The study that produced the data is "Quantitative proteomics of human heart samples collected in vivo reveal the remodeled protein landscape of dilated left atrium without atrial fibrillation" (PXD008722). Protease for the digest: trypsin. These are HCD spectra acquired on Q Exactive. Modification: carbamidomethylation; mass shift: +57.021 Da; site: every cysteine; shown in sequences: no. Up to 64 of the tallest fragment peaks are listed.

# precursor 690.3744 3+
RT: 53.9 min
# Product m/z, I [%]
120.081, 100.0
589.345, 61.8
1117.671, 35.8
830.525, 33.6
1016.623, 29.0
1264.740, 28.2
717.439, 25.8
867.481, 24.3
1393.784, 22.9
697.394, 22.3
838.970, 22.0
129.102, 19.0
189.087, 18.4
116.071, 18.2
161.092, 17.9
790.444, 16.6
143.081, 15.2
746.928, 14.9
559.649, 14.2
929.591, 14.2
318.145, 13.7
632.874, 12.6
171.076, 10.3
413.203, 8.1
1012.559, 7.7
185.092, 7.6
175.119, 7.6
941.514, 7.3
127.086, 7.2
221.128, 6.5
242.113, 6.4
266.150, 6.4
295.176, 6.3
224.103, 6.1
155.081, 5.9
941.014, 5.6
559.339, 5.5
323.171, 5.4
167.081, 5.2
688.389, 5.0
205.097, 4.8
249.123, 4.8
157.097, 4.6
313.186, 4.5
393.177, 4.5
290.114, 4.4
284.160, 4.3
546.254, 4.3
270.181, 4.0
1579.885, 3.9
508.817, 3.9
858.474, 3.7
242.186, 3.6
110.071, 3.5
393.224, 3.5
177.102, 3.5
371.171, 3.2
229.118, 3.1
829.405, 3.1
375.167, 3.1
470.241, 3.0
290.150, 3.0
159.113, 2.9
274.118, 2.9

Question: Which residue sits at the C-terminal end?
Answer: Residue: arginine (R).

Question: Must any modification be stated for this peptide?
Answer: No modifications to list.

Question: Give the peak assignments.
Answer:
* 175.119 = y(1)
* 393.224 = y(3)
* 589.345 = y(5)
* 295.176 = y(5) 2+
* 717.439 = y(6)
* 830.525 = y(7)
* 929.591 = y(8)
* 1016.623 = y(9)
* 508.817 = y(9) 2+
* 1117.671 = y(10)
* 559.339 = y(10) 2+
* 1264.740 = y(11)
* 632.874 = y(11) 2+
* 1393.784 = y(12)
* 697.394 = y(12) 2+
* 746.928 = y(13) 2+
* 1579.885 = y(14)
* 790.444 = y(14) 2+
* 838.970 = y(15) 2+
* 867.481 = y(16) 2+
* 941.014 = y(17) 2+
* 189.087 = b(2)
* 393.177 = b(4)
* 688.389 = y(12)-H2O 2+
* 858.474 = y(16)-H2O 2+
* 171.076 = b(2)-H2O
* 318.145 = b(3)-H2O
* 375.167 = b(4)-H2O
* 161.092 = a(2)
* 127.086 = internal-GP-CO
* 155.081 = internal-GP
* 157.097 = internal-PS-CO
* 167.081 = internal-PS-H2O
* 177.102 = internal-FG-CO
* 185.092 = internal-PS
* 205.097 = internal-FG
* 221.128 = internal-TF-CO
* 224.103 = internal-GPS-H2O
* 229.118 = internal-VE
* 242.113 = internal-GPS
* 242.186 = internal-LK
* 249.123 = internal-TF
* 266.150 = internal-PSV-H2O
* 284.160 = internal-PSV
* 413.203 = internal-PSVE
* 120.081 = immonium F
* 941.514 = y(17) 2+ 13C

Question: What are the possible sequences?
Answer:
- STFGPSVEFTSVLKPVFAR (secure, 99%)